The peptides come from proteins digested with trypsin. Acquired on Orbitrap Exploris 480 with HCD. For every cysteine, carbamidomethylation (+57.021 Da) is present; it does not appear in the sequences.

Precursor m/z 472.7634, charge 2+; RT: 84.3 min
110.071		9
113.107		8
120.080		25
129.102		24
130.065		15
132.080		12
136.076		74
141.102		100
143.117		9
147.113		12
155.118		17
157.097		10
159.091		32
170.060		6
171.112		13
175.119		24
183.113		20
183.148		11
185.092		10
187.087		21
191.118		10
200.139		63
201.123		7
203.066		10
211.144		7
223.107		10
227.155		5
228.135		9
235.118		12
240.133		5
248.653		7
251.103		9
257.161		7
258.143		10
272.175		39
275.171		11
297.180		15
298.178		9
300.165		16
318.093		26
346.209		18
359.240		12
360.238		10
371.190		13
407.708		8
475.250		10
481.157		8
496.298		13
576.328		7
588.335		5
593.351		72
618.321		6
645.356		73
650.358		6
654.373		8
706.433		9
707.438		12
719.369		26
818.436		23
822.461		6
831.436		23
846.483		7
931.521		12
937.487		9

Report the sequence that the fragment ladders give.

The neutral mass is 943.512 Da for the 2+ precursor at m/z 472.7634.

We read the y series from the C-terminus, starting from water plus a proton (19.018):
y1 147.113: +128.095 = K
y2 275.171: +128.058 = Q
y3 346.209: +71.038 = A
y4 475.250: +129.041 = E
y5 588.335: +113.085 = L/I
y6 645.356: +57.021 = G
y7 831.436: +186.080 = W
From the final y ion to the whole peptide (MH+): 113.08 = L/I

It matches LWGLEAQK, which is 943.513 Da by calculation. These steps cannot tell L from I.

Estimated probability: 99%
Peak labels:
147.113 → y1
275.171 → y2
346.209 → y3
475.250 → y4
588.335 → y5
645.356 → y6
831.436 → y7
129.102 → y1-H2O
257.161 → y2-H2O
258.143 → y2-NH3
407.708 → y7-NH3^2+
272.175 → a2
371.190 → int(GLEA)
159.091 → immonium W
Likely co-fragmented peptide: NLYSDDIPHALR, 3+, precursor 471.91. Ions: y1 175.119, b2 228.135, y3 359.240, y4 496.298, y5 593.351, y6 706.433